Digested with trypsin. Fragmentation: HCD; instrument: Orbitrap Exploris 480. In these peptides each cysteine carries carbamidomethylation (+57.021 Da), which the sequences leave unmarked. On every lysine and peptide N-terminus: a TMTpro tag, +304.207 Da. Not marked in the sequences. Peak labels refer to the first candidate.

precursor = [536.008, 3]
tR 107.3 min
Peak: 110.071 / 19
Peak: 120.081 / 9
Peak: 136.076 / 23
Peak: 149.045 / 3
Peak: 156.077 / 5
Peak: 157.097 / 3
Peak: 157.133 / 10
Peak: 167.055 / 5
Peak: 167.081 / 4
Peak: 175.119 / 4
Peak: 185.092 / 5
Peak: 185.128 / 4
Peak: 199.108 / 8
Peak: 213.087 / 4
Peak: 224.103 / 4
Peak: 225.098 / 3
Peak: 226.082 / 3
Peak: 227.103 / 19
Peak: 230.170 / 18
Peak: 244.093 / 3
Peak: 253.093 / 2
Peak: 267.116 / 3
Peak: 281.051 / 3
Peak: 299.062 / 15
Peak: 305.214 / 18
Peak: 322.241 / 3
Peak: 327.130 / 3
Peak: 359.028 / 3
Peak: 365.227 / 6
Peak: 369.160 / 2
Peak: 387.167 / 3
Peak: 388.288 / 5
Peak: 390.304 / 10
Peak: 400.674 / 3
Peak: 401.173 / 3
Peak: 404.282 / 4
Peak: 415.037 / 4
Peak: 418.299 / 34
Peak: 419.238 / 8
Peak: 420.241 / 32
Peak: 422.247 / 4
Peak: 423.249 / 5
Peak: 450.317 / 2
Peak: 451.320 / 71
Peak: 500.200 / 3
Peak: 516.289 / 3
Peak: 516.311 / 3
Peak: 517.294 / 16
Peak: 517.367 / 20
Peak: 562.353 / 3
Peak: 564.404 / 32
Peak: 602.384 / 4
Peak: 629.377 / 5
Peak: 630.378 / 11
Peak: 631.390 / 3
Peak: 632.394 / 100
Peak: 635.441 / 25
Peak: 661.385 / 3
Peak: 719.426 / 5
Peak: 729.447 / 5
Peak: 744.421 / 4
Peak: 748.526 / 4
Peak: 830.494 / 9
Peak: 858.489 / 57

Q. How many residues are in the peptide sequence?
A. Residue count: 9.

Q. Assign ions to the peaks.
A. {"451.320": "y1+", "564.404": "y2+", "635.441": "y3+", "748.526": "y4+", "418.299": "b1+", "517.367": "b2+", "632.394": "b3+", "729.447": "b4+", "858.489": "b5+", "390.304": "a1+", "830.494": "a5+", "157.133": "IA-CO internal", "185.092": "DP-CO internal", "185.128": "IA internal", "199.108": "PE-CO internal", "213.087": "DP internal", "227.103": "PE internal", "305.214": "intact tag"}

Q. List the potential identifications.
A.
1. IVDPEIALK (confident)

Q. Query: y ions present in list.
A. y1, y2, y3 and y4.

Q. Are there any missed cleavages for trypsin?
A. Count: 0.

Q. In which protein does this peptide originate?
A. Cleavage stimulation factor subunit 2 (CSTF2, P33240), residues 181 to 189.